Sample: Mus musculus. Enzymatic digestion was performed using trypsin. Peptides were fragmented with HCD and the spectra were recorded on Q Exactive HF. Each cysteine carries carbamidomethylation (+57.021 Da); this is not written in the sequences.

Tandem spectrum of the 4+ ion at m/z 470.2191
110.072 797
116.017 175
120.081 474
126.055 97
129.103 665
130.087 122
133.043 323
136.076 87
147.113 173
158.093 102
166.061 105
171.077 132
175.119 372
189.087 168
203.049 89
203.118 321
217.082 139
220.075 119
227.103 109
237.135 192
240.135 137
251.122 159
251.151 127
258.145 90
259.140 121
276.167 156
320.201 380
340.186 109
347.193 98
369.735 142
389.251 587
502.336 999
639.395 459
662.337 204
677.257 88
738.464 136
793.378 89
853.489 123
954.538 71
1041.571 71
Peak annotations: [(175.119, "y1 +R"), (276.167, "y2 +T"), (389.251, "y3 +I"), (502.336, "y4 +L"), (639.395, "y5 +H"), (320.201, "y5^2"), (738.464, "y6 +V"), (369.735, "y6^2"), (853.489, "y7 +D"), (954.538, "y8 +T"), (1041.571, "y9 +S"), (677.257, "b6"), (158.093, "y1-NH3"), (259.140, "y2-NH3"), (133.043, "a1"), (220.075, "a2"), (171.077, "ST-H2O internal"), (189.087, "ST internal"), (217.082, "SE internal"), (237.135, "VH internal"), (240.135, "EK-H2O internal"), (251.151, "HL internal"), (258.145, "EK internal"), (110.072, "Imm-H")]
Best match: CSEKGDCSTDVHLITR, very strong
Calculated monoisotopic mass: 1876.8407 Da
Mass error: +3.5 ppm
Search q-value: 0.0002
Source protein: Centrosomal protein of 135 kDa (Cep135, Q6P5D4)
Neutral mass: 1876.847 Da
Order not shown by the fragments: C1-D6